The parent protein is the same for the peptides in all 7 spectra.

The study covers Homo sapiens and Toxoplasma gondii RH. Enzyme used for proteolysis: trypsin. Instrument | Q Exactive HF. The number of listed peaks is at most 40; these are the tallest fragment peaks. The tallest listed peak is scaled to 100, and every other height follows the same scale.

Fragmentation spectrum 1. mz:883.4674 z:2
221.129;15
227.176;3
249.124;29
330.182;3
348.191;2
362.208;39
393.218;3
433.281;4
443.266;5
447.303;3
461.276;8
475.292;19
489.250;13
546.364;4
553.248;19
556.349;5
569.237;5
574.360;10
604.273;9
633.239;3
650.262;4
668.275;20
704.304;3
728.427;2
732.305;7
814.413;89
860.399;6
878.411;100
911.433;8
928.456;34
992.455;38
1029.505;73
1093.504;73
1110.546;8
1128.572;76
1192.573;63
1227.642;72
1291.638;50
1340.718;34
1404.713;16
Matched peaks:
  393.218 y3
  553.248 y4
  668.275 y5
  878.411 y7
  992.455 y8
  1093.504 y9
  1192.573 y10
  1291.638 y11
  1404.713 y12
  249.124 b2
  362.208 b3
  475.292 b4
  574.360 b5
  489.250 y4-CH4SO
  604.273 y5-CH4SO
  650.262 y5-H2O
  814.413 y7-CH4SO
  860.399 y7-H2O
  928.456 y8-CH4SO
  1029.505 y9-CH4SO
  1128.572 y10-CH4SO
  1227.642 y11-CH4SO
  1340.718 y12-CH4SO
  556.349 b5-H2O
  221.129 a2
  546.364 a5
  227.176 internal II
  633.239 internal PLDC[+57.0215]M[+15.9949]
  732.305 internal PLDC[+57.0215]M[+15.9949]V
Candidate: TFIIVVTNPLDC[+57.0215]M[+15.9949]VK, probability 0.99

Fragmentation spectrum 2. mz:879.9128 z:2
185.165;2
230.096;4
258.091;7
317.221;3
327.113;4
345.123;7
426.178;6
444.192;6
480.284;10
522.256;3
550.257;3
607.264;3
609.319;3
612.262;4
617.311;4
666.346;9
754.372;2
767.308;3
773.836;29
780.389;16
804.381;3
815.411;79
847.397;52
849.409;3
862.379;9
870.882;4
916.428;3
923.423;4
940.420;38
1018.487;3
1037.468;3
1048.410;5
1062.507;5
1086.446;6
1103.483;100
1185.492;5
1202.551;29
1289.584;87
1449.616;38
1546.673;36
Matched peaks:
  317.221 y3
  480.284 y4
  609.319 y5
  666.346 y6
  780.389 y7
  940.420 y8
  1103.483 y9
  1202.551 y10
  1289.584 y11
  1449.616 y12
  1546.673 y13
  773.836 y13(2+)
  185.165 a2
  230.096 internal PC[+57.0215]-CO
  258.091 internal PC[+57.0215]
  327.113 internal PC[+57.0215]S-H2O
  345.123 internal PC[+57.0215]S
  444.192 internal PC[+57.0215]SV
Candidate: VIPC[+57.0215]SVYC[+57.0215]NGEYGLK, probability 0.99

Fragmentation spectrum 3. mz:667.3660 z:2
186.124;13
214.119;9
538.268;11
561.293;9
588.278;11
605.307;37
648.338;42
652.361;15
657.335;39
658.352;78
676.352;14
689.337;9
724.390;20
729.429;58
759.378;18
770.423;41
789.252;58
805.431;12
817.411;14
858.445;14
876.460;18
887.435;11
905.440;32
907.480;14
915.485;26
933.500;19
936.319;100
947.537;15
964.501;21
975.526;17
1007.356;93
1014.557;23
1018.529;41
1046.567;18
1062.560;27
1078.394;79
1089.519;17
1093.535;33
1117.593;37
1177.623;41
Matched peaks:
  729.429 y7
  915.485 y9
  1014.557 y10
  1177.623 y11
  605.307 b5
  676.352 b6
  876.460 b8
  975.526 b9
  1062.560 b10
  588.278 b5-NH3
  858.445 b8-H2O
  947.537 a9
  658.352 p-H2O(2+)
Candidate: RYVADALSVSPR, probability 0.99
Another precursor seems to contribute: NVVIEQPYGSPK (2+), giving b2 214.119, y6 648.338, y8 905.440, y9 1018.529, y10 1117.593

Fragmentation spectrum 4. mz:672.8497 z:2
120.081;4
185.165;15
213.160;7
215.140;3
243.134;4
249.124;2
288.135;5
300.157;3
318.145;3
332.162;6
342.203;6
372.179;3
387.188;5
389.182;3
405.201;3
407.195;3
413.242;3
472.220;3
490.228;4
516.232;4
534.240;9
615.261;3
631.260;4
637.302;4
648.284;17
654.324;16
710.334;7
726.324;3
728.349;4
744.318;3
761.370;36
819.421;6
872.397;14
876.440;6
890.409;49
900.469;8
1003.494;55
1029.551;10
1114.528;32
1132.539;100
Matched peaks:
  405.201 y3
  534.240 y4
  648.284 y5
  761.370 y6
  890.409 y7
  1003.494 y8
  1132.539 y9
  213.160 b2
  342.203 b3
  387.188 y3-H2O
  516.232 y4-H2O
  631.260 y5-NH3
  372.179 y6-H2O(2+)
  872.397 y7-H2O
  1114.528 y9-H2O
  185.165 a2
  215.140 internal IE-CO
  243.134 internal IE
Candidate: VIELELNEEEK, probability 0.99

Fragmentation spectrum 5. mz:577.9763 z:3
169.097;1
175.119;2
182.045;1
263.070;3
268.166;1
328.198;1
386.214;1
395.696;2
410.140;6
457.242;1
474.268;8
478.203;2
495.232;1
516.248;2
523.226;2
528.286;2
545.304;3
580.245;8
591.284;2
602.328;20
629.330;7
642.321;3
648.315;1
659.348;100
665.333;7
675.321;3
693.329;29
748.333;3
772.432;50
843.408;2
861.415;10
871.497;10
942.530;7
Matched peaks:
  175.119 y1
  474.268 y4
  545.304 y5
  602.328 y6
  659.348 y7
  772.432 y8
  871.497 y9
  942.530 y10
  263.070 b2
  410.140 b3
  523.226 b4
  580.245 b5
  693.329 b6
  861.415 b8
  457.242 y4-NH3
  642.321 y7-NH3
  516.248 b5-CH4SO
  629.330 b6-CH4SO
  675.321 b6-H2O
  843.408 b8-H2O
  495.232 a4
  665.333 a6
  169.097 internal PA
  268.166 internal GLP
Candidate: DM[+15.9949]FIGLPAVIGGAGIER, probability 0.99

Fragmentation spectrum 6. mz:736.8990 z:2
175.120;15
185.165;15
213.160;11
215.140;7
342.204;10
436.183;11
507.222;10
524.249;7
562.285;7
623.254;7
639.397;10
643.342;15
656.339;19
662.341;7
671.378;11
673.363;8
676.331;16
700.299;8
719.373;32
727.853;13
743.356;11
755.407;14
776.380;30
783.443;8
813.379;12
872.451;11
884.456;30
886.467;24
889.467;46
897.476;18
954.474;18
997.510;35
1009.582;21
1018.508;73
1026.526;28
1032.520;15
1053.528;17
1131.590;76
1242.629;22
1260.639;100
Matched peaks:
  662.341 y5
  776.380 y6
  889.467 y7
  1018.508 y8
  1131.590 y9
  1260.639 y10
  213.160 b2
  342.204 b3
  1242.629 y10-H2O
  185.165 a2
Candidate: VIELELNEEEKK, probability 0.99

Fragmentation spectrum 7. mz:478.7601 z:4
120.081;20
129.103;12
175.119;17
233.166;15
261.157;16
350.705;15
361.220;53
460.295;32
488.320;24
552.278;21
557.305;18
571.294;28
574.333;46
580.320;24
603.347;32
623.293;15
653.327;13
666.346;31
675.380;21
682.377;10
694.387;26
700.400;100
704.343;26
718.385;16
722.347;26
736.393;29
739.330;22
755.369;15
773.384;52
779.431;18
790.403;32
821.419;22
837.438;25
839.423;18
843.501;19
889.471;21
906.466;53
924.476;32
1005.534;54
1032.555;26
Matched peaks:
  175.119 y1
  361.220 y3
  460.295 y4
  574.333 y5
  675.380 y6
  790.403 y7
  889.471 y8
  736.393 b7
  837.438 b8
  924.476 b9
  557.305 y5-NH3
  773.384 y7-NH3
  718.385 b7-H2O
  906.466 b9-H2O
  1005.534 b10-H2O
Candidate: ALDLSHVTSVVDTNVSVR, probability 0.99

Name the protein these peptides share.
L-lactate dehydrogenase (BN1205_023290, A0A0F7UY31, Toxoplasma gondii).

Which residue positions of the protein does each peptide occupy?
ALDLSHVTSVVDTNVSVR (50-67), TFIIVVTNPLDCMVK (126-140), RYVADALSVSPR (167-178), VIPCSVYCNGEYGLK (265-279), DMFIGLPAVIGGAGIER (280-296), VIELELNEEEK (297-307), VIELELNEEEKK (297-308).

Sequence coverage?
89 of 329 residues (27%).